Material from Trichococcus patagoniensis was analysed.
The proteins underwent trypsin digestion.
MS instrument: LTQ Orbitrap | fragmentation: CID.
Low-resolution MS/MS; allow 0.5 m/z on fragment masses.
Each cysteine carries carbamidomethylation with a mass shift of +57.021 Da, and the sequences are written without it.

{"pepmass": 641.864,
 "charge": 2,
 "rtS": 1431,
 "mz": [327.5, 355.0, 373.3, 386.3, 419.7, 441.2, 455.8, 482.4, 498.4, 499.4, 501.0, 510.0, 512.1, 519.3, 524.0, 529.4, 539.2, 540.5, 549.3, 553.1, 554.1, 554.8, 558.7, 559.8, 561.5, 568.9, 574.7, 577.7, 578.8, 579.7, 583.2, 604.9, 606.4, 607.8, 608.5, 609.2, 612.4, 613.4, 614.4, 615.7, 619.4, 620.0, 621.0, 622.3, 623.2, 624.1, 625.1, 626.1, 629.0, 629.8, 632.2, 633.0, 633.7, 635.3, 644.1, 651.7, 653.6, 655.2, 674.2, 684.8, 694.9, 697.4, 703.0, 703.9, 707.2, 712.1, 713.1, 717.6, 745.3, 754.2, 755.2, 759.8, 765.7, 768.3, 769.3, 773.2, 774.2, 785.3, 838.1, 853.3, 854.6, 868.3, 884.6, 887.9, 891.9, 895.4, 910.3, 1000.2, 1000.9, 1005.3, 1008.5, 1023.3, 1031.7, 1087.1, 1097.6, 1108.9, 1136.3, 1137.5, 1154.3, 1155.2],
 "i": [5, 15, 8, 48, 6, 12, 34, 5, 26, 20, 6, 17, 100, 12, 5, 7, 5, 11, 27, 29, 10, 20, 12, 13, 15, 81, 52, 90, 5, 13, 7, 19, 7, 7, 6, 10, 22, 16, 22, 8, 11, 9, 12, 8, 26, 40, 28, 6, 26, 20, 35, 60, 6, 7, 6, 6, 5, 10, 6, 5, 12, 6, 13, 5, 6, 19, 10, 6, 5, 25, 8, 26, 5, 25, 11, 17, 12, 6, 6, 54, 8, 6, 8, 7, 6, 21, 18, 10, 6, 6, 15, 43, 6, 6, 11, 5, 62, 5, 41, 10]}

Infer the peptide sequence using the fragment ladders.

The neutral mass is 1281.713 Da for the 2+ precursor at m/z 641.864.

Start at 19.018 (water plus a proton) and follow the y series from the C-terminus:
y? 754.2: +735.2 = a gap, left open
y? 853.3: +99.1 = V
y? 1154.3: +301.0 = a mass that would fit D + W
The gap from the last y ion to the whole peptide (MH+) is 128.4, which corresponds to K/Q

b ions in order from the N-terminus, measured from a proton (1.007):
b? 644.1: +643.1 = a gap, left open
b? 773.2: +129.1 = E
b? 910.3: +137.1 = H
b? 1023.3: +113.0 = L/I
b? 1136.3: +113.0 = L/I
MH+ minus water minus the last b ion: 128.4 = K/Q

The complement of y 754.2 lies 114.6 from b 644.1: D

Partial sequence: (K/Q)[gap 301.0]VDEHLL(K/Q). I and L are not distinguished.

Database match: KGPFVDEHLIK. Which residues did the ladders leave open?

Gap 301.0 -> GPF (301.143)
Its calculated mass is 1281.708 Da, and the precursor gives 1281.713.

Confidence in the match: 0.99
Fragment ions: 355.0 (y3-H2O) | 455.8 (b8(2+)) | 512.1 (b9(2+) or b5-NH3) | 549.3 (y9(2+)) | 568.9 (b10(2+) or y10-H2O(2+)) | 577.7 (y10(2+)) | 633.0 (precursor-H2O(2+)) | 644.1 (b6) | 754.2 (y6) | 773.2 (b7) | 853.3 (y7) | 910.3 (b8) | 1005.3 (b9-H2O) | 1023.3 (b9) | 1136.3 (b10) | 1154.3 (y10) | 1155.2 (y10 isotope)